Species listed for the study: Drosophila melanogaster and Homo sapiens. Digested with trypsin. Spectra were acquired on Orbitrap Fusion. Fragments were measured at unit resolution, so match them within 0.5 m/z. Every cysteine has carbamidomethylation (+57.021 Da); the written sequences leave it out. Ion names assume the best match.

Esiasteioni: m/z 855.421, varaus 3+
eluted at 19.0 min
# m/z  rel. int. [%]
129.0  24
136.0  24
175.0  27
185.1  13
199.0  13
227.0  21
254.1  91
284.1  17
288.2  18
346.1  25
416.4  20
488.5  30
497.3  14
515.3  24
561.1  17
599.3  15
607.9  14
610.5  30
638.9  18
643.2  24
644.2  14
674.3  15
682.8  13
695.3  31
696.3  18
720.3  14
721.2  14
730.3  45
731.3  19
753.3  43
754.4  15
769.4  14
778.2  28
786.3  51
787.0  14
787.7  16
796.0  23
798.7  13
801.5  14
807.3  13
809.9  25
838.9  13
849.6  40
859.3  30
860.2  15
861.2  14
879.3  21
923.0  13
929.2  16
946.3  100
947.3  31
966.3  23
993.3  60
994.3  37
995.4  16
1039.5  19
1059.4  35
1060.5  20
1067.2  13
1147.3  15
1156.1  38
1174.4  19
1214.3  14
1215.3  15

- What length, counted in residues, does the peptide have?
  Length: 23 residues.

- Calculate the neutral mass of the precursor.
  2563.241 Da, the result of (m/z minus 1.00728) times 3.

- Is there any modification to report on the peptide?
  None to report.

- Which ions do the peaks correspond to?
    175.0 y1 +R
  288.2 y2 +I
  416.4 y3 +Q
  515.3 y4 +V
  643.2 y5 +Q
  730.3 y6 +S
  859.3 y7 +E
  946.3 y8 +S
  1059.4 y9 +L
  1174.4 y10 +D
  786.3 y14++
  1156.1 y21++
  254.1 b2 +PR
  561.1 b5 +PPI
  721.2 b6 +C
  778.2 b7 +G
  879.3 b8 +T
  993.3 b9 +N
  610.5 b11++ +PE
  638.9 b12++ +G
  753.3 b14++ +ND
  809.9 b15++ +L
  497.3 b9++ or y4-H2O
  849.6 p-H2O+++
  731.3 y6 isotope
  860.2 y7 isotope
  947.3 y8 isotope
  994.3 b9 isotope
  1060.5 y9 isotope

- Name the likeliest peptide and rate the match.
  PRPPICGTNPEGNDLSESQVQIR
Confidence: 99%
Other contenders: nothing close

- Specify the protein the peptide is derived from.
  DNA-directed RNA polymerase I subunit RPA1 (RpI1, P91875, Drosophila melanogaster), residues 698 to 720.

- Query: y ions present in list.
  y1, y2, y3, y4, y5, y6, y7, y8, y9, y10, y14 and y21.